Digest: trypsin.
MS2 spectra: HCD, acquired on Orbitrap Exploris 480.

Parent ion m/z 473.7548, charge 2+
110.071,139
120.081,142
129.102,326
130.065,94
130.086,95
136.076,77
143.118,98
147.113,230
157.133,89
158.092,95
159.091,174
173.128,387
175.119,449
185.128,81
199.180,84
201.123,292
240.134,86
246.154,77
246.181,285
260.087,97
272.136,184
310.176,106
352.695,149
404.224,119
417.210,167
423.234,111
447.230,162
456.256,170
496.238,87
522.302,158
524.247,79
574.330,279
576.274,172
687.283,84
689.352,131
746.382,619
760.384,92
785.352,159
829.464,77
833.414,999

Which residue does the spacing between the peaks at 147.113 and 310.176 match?
That is a gap of 163.063, so it matches tyrosine (Y) (residue mass 163.063).

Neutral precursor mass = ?
The expression (m/z − 1.00728) × 2 evaluates to 945.495 Da.

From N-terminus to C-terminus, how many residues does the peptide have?
The peptide is 8 residues long.

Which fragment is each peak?
| m/z | ion |
|---|---|
| 110.071 | imm H |
| 129.102 | y1-H2O |
| 130.086 | y1-NH3 |
| 136.076 | imm Y |
| 147.113 | y1 |
| 173.128 | a2 |
| 201.123 | b2 |
| 240.134 | b3-H2O |
| 310.176 | y2 |
| 417.210 | y7^2 |
| 447.230 | y3 |
| 576.274 | y4 |
| 746.382 | y6 |
| 833.414 | y7 |

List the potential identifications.
LSGIEHYK (confidence 99%)

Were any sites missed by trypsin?
It has none.

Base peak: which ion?
m/z 833.414, ion y7, the last 7 residues (SGIEHYK), charge 1+.